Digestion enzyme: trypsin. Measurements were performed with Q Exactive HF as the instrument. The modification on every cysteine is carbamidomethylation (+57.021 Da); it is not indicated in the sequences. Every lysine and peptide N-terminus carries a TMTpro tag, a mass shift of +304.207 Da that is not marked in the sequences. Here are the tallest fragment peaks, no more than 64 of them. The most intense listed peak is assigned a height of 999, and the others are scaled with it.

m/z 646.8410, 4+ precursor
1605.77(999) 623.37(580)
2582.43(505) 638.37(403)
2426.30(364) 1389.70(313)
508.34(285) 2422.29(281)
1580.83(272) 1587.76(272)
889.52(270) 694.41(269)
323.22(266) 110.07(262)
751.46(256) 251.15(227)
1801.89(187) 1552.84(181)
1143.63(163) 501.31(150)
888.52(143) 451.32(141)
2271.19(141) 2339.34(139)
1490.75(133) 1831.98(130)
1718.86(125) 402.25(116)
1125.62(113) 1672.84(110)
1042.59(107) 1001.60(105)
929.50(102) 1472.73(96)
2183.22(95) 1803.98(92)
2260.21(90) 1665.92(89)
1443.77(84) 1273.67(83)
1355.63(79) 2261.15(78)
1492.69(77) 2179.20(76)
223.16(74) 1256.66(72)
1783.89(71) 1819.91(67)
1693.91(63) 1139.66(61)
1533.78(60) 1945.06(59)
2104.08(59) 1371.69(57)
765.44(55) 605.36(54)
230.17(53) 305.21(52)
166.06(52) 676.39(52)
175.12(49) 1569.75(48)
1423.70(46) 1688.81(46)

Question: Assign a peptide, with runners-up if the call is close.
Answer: LHTTGDLTMDTDLTAAN(+0.98)GK
Chance of being right: 99%

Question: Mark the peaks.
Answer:
  1605.77 b12
  623.37 y3
  1389.70 b10
  508.34 y2
  1587.76 b12-18
  694.41 y4
  110.07 H immonium
  1801.89 b14-18
  1143.63 b8
  451.32 y1
  1490.75 b11
  1718.86 b13
  1125.62 b8-18
  1042.59 b7
  929.50 b6
  1472.73 b11-18
  1256.66 b9-18
  1819.91 b14
  1371.69 b10-18
  765.44 y5
  605.36 y3-18
  305.21 cleaved tag
  676.39 y4-18
  1423.70 y11-18

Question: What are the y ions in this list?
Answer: y1, y2, y3, y4 and y5.